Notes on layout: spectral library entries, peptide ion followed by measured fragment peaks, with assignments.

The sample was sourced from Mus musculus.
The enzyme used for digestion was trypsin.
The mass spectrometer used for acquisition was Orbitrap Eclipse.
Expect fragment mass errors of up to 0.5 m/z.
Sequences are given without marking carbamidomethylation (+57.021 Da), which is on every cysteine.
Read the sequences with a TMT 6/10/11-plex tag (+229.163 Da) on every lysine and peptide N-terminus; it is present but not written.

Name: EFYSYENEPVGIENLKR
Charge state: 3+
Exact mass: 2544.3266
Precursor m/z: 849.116
M/Z,I,Annotation
202.09,5,
203.22,4,
204.18,4,
216.05,5,
223.11,10,
226.19,8,
227.11,6,
229.18,3,
230.23,70,
231.18,11,
244.15,11,
251.15,10,
254.17,9,
283.20,8,
293.08,9,
311.15,5,
331.25,27,a(1)
339.24,8,
359.30,74,b(1)
360.20,15,b(1) M+1
365.19,7,
369.51,6,
378.79,8,
380.37,34,y(4)^2
381.26,6,
398.15,5,
450.44,4,
451.39,4,
471.31,4,
472.25,9,
478.29,21,a(2)
497.30,5,
506.35,43,b(2)
507.42,10,b(2) M+1
515.36,16,y(2)-NH3
530.25,5,
532.41,10,y(2)
583.30,4,
585.29,10,
603.32,7,
619.63,9,
628.36,100,y(9)^2
641.29,16,a(3)
642.37,10,
646.84,7,
669.36,46,b(3)
670.20,7,b(3) M+1
683.35,10,
728.51,10,
738.37,22,b(4)-H2O
739.40,11,b(4)-H2O M+1
749.92,18,y(11)^2
756.32,63,b(4)
757.28,22,b(4) M+1
758.00,10,
759.49,17,y(4)
814.17,15,y(12)^2
817.32,8,
843.63,20,
888.61,16,y(5)
891.44,15,a(5)
901.51,20,b(5)-H2O
919.42,31,b(5)
920.34,13,b(5) M+1
939.38,15,
943.95,5,
1001.55,6,y(6)
1020.50,16,y(15)^2 or a(6)
1021.46,14,
1041.68,14,y(7)-NH3
1042.68,8,y(7)-NH3 M+1
1048.46,37,b(6)
1049.42,26,b(6) M+1
1058.69,46,y(7)
1059.74,19,y(7) M+1
1094.33,15,y(16)^2
1097.68,14,
1098.63,18,
1099.58,13,
1100.55,11,
1157.72,14,y(8)
1158.90,18,
1162.53,30,b(7)
1163.53,25,b(7) M+1
1186.87,18,
1194.94,40,
1195.84,29,
1196.81,19,
1237.72,15,
1238.78,10,
1254.81,63,y(9)
1255.85,46,y(9) M+1
1256.95,12,
1291.61,27,b(8)
1292.57,16,b(8) M+1
1293.56,9,
1343.49,3,
1366.80,4,y(10)-NH3
1383.73,4,y(10)
1388.71,3,b(9)
END
P(correct): 0.99

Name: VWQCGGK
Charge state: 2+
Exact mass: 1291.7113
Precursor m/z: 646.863
M/Z,I,Annotation
204.28,2,
222.21,2,
226.19,2,
227.13,3,
228.16,1,
229.23,5,
230.16,100,
231.15,4,
232.10,1,
244.08,2,
247.25,3,
248.33,6,
286.15,9,
299.21,3,
301.26,35,a(1)
303.17,36,
304.21,15,
329.25,36,b(1)
330.18,3,
358.06,2,
359.20,3,
376.28,6,y(1)
418.22,2,
428.33,3,
433.34,7,y(2)
434.25,2,y(2) M+1
439.85,38,
440.83,3,
487.30,6,a(2)
490.37,15,y(3)
491.45,3,y(3) M+1
507.21,6,
515.45,12,b(2)
532.24,3,
535.26,4,
536.25,4,
550.52,3,
591.37,4,
615.48,7,a(3)
620.31,8,
621.51,18,
643.39,13,b(3)
649.39,8,
650.41,27,y(4)
692.42,3,
702.45,2,
704.40,3,
720.38,6,
721.34,3,
722.52,4,
760.40,4,y(5)-H2O
761.37,9,y(5)-NH3
775.39,4,a(4)
778.36,10,y(5)
788.43,2,
803.42,5,b(4)
807.48,3,
821.18,3,
847.40,2,
849.26,5,
860.57,2,
875.36,5,
917.56,4,b(6)
918.40,2,b(6) M+1
935.44,5,
946.52,3,y(6)-H2O
964.46,28,y(6)
965.39,4,y(6) M+1
978.45,2,
989.48,5,
990.36,14,
991.35,2,
1046.55,2,
1063.65,11,
1071.58,3,
1074.68,2,
1117.59,4,
1118.55,3,
1134.53,10,
1135.59,32,
1136.55,16,
1137.60,25,
1138.60,23,
END
P(correct): 0.99

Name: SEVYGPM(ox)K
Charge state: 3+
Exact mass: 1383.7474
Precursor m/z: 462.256
M/Z,I,Annotation
201.24,1,
203.04,2,
204.22,1,
205.54,1,
207.68,2,
215.09,1,
216.77,1,
220.10,1,
221.16,2,
223.51,1,
230.23,38,
230.95,4,
233.14,1,
235.07,1,
237.06,1,
239.22,2,
244.23,1,
245.05,2,
247.20,4,
248.29,3,
278.61,27,
279.22,8,
289.44,9,
307.21,9,
310.71,54,y(3)^2
317.21,10,b(1)
339.32,7,y(4)^2
341.11,8,
359.03,18,
376.32,55,y(1)
377.26,6,y(1) M+1
386.28,3,
418.23,22,a(2)
429.01,8,
446.22,100,b(2)
447.17,15,b(2) M+1
459.42,56,
517.41,25,
518.31,14,
523.24,28,y(2)
544.30,6,
545.33,95,b(3)
546.30,18,b(3) M+1
556.47,24,
606.37,7,
613.34,16,
614.14,3,
615.04,2,
620.41,11,y(3)
621.32,3,y(3) M+1
653.42,4,
677.30,9,y(4)
680.30,11,
681.26,9,
708.33,16,b(4)
709.31,7,b(4) M+1
737.42,2,
765.37,22,b(5)
766.43,7,b(5) M+1
776.39,1,
837.29,1,
END
P(correct): 0.99